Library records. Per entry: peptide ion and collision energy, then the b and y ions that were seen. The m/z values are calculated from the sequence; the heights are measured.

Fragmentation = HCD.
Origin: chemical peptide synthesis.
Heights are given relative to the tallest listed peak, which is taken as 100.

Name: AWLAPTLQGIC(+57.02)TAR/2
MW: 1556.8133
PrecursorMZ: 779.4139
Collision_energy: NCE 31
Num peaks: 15
175.119 2 y1
258.124 61 b2
371.208 35 b3
442.245 8 b4
507.234 5 y4
558.795 25 y10++
594.314 5 y11++
620.318 1 y5
677.340 14 y6
805.398 13 y7
918.483 9 y8
1019.530 7 y9
1116.583 100 y10
1187.620 25 y11
1300.704 11 y12

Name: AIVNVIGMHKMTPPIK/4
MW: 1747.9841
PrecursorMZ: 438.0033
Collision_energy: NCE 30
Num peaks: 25
147.113 42 y1
185.128 48 b2
227.655 2 y4++
260.197 8 y2
284.197 11 b3
357.250 17 y3
380.540 2 y10+++
398.240 22 b4
407.746 2 y7++
418.235 2 y11+++
454.302 67 y4
476.276 40 y8++
497.308 18 b5
522.295 2 y14+++
532.308 2 b10++
541.796 8 y9++
555.350 9 y5
570.307 100 y10++
626.849 61 y11++
676.383 36 y12++
733.405 38 y13++
814.486 24 y7
951.544 9 y8
1139.606 9 y10
1252.690 2 y11

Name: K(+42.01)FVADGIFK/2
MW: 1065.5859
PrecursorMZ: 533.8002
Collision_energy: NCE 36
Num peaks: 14
147.113 32 y1
294.181 100 y2
318.181 65 b2
407.265 8 y3
417.250 29 b3
464.287 34 y4
488.287 3 b4
579.314 21 y5
603.314 11 b5
650.351 51 y6
660.335 5 b6
749.419 73 y7
773.419 1 b7
896.488 28 y8

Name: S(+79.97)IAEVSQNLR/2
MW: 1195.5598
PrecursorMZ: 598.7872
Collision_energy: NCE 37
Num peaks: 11
175.119 22 y1
281.090 14 b2
288.203 7 y2
352.127 10 b3
402.246 9 y3
530.305 14 y4
617.337 100 y5
716.405 80 y6
845.448 86 y7
916.485 76 y8
1029.569 2 y9

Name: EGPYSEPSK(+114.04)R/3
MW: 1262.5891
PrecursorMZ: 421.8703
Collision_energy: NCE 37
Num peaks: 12
175.119 25 y1
187.071 3 b2
284.124 2 b3
301.174 39 y4++
409.212 3 y6++
417.257 13 y2
504.289 46 y3
534.219 1 b5
601.342 100 y4
730.384 4 y5
817.416 11 y6
980.480 4 y7

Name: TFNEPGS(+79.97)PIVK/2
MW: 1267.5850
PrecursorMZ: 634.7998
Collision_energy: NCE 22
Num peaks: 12
147.113 15 y1
249.123 28 b2
363.166 13 b3
389.199 4 y7++
456.318 9 y4
492.209 43 b4
510.742 18 y9++
584.276 3 y10++
777.391 100 y7
906.433 6 y8
1020.476 45 y9
1122.487 7 b10

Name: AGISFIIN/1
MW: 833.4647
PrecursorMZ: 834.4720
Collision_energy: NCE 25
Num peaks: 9
133.061 2 y1
246.145 10 y2
329.182 5 b4
359.229 9 y3
476.250 61 b5
506.297 7 y4
589.334 100 b6
593.329 4 y5
702.419 37 b7